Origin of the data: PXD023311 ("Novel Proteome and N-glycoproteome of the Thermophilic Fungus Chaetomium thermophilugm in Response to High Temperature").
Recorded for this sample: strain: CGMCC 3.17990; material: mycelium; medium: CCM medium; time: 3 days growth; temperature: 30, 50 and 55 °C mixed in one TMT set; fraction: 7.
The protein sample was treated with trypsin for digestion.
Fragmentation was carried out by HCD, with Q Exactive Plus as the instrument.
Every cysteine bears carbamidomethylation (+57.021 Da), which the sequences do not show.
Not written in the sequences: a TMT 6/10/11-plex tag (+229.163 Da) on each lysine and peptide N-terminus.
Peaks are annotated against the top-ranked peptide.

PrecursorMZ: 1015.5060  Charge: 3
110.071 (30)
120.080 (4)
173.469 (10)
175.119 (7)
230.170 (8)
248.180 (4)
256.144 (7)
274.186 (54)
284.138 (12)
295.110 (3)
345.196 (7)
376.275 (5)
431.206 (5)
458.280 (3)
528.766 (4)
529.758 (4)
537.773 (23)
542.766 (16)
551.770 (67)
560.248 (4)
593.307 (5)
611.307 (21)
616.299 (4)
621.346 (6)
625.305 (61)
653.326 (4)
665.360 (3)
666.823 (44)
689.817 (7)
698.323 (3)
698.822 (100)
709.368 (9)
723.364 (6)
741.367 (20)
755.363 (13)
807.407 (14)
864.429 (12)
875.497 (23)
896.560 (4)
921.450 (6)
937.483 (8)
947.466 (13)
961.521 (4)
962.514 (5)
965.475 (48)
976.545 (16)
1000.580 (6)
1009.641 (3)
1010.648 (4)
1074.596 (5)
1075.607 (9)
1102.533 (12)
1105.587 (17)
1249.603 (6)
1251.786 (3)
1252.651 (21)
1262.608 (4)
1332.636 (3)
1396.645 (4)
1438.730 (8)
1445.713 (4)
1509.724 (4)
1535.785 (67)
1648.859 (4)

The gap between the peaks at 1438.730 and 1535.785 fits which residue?
Delta = 97.055; match: proline (P) (residue mass 97.053).

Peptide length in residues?
Number of residues: 23.

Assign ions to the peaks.
  175.12 y1
  274.19 y2
  665.36 y5
  875.50 y7
  976.55 y8
  1105.59 y9
  1252.65 y10
  1438.73 y11
  1535.79 y12
  1648.86 y13
  345.20 b1
  458.28 b2
  621.35 b3
  807.41 b5
  864.43 b6
  965.48 b7
  1102.53 b8
  551.77 b8^2
  1249.60 b9
  625.31 b9^2
  1396.65 b10
  698.82 b10^2
  1509.72 b11
  755.36 b11^2
  947.47 b7-18
  542.77 b8-18^2
  616.30 b9-18^2
  1332.64 b10-64
  689.82 b10-18^2
  1445.71 b11-64
  937.48 a7
  256.14 PW-28 internal
  284.14 PW internal
  295.11 FM[Oxidation] internal
  431.21 PWF internal
  560.25 PWFE internal
  110.07 imm H
  120.08 imm F
  230.17 tag ion

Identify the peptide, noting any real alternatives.
DIYGEGTHFM[Oxidation]IPWFETPIIYDVR
Estimated probability: 0.99
Close rivals: nothing close

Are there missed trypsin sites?
No.

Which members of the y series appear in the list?
y1, y2, y5, y7, y8, y9, y10, y11, y12 and y13.

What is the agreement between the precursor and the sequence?
Expected m/z 1015.5070; deviation -1.0 ppm.

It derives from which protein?
Prohibitin (CTHT_0057460, G0SCJ5, Chaetomium thermophilum), residues 80 to 102.